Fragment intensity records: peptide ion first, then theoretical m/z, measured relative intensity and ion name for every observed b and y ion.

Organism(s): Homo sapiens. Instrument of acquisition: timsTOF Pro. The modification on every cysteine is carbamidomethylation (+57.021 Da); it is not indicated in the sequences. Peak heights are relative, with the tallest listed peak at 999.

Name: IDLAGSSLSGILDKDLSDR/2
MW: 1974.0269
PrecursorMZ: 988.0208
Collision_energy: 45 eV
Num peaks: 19
342.202 128 b3
377.178 581 y3
413.239 709 b4
470.261 685 b5
490.262 372 y4
557.293 279 b6
605.289 732 y5
644.325 128 b7
733.384 697 y6
757.409 325 b8
844.441 999 b9
848.411 349 y7
901.463 232 b10
961.495 383 y8
1014.547 395 b11
1131.600 395 y10
1218.632 116 y11
1242.658 256 b13
1562.802 290 y15

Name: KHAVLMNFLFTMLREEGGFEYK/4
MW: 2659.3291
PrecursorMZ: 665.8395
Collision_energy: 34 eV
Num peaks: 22
275.179 83 b5++
310.176 441 y2
337.198 275 b3
397.721 999 b7++
436.267 516 b4
439.219 208 y3
471.255 375 b8++
614.304 749 y10++
651.855 366 b11++
679.824 991 y11++
680.391 225 b6
700.330 250 y6
730.348 682 y12++
773.917 391 b13++
794.434 216 b7
803.882 841 y13++
829.373 408 y7
860.424 283 y14++
933.958 208 y15++
941.503 92 b8
990.980 383 y16++
1054.587 325 b9

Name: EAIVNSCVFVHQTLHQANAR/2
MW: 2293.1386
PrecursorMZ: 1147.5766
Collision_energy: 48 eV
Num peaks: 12
360.199 709 y3
431.236 677 y4
527.282 999 b5
559.295 644 y5
614.314 758 b6
696.354 774 y6
774.345 193 b7
910.485 419 y8
1038.544 564 y9
1175.603 758 y10
1256.609 193 b11
1680.839 403 y14

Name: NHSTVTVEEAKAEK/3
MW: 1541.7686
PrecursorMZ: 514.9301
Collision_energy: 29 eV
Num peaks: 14
252.109 620 b2
347.193 999 y3
402.709 379 y7++
440.189 651 b4
452.243 363 y8++
475.287 379 y4
539.257 439 b5
546.325 984 y5
640.305 166 b6
675.367 984 y6
739.373 348 b7
804.410 515 y7
903.478 182 y8
1004.526 424 y9

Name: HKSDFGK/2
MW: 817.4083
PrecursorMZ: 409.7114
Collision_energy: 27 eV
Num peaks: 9
266.161 462 b2
351.203 999 y3
353.193 231 b3
466.230 278 y4
468.220 472 b4
553.262 102 y5
615.289 407 b5
672.310 647 b6
681.357 231 y6

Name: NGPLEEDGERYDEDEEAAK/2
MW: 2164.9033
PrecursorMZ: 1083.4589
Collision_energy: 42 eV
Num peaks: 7
269.124 596 b3
418.230 228 y4
547.272 175 y5
662.299 193 y6
791.342 771 y7
1097.486 999 b10
1375.576 859 b12

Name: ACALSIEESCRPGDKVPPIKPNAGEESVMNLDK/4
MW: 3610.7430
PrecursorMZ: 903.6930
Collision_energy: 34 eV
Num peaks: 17
232.075 606 b2
303.112 999 b3
416.196 674 b4
489.267 281 y4
503.228 539 b5
616.312 539 b6
702.327 831 y13++
719.376 775 y6
745.355 640 b7
837.882 314 b15++
874.398 247 b8
887.417 270 b16++
919.969 819 y17++
935.450 112 y8
969.504 674 y18++
1105.059 483 b20++
1153.585 281 b21++

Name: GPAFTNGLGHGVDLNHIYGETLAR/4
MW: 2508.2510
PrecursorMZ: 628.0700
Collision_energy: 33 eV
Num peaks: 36
226.119 196 b3
359.240 201 y3
373.187 446 b4
460.288 362 y4
474.235 255 b5
476.735 401 b10++
505.246 401 b11++
530.283 196 y9++
587.304 54 y10++
588.278 264 b6
589.330 176 y5
643.846 122 y11++
645.299 49 b7
646.352 999 y6
668.836 186 b14++
701.360 220 y12++
725.857 196 b15++
750.894 157 y13++
779.405 181 y14++
809.415 823 y7
815.405 132 b9
847.934 362 y15++
876.445 191 y16++
922.499 235 y8
932.460 294 b18++
932.987 186 y17++
952.464 98 b10
961.498 230 y18++
1018.519 313 y19++
1025.493 49 b20++
1059.558 108 y9
1069.043 176 y20++
1132.558 59 b22++
1173.601 59 y10
1226.622 142 y23++
1286.685 225 y11

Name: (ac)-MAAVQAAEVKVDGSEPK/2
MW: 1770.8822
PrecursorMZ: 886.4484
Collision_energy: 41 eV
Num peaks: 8
517.262 382 y5
543.260 999 b5
614.297 842 b6
958.520 281 y9
1140.608 696 b11
1158.600 225 y11
1229.637 471 y12
1456.764 112 y14

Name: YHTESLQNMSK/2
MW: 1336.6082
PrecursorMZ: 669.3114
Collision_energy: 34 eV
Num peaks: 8
301.130 281 b2
402.177 462 b3
479.228 223 y4
531.220 999 b4
607.287 776 y5
720.371 421 y6
731.336 297 b6
1037.493 322 y9

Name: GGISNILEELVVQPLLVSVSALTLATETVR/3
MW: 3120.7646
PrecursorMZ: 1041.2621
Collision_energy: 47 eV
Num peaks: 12
315.166 999 b4
581.327 262 y11++
605.325 387 y5
676.362 774 y6
784.420 400 b8
789.446 625 y7
890.494 125 y8
1003.578 125 y9
1026.547 275 b10
1125.615 575 b11
1161.647 412 y11
1347.748 762 y13

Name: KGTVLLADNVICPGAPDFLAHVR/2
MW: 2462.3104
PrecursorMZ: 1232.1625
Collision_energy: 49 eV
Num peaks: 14
386.240 703 b4
411.246 999 y3
482.283 633 y4
499.324 183 b5
612.408 788 b6
683.445 394 b7
742.436 338 y6
798.472 422 b8
954.516 985 y8
1124.667 366 b11
1179.627 366 y11
1284.698 141 b12
1339.658 141 y12
1509.809 478 b15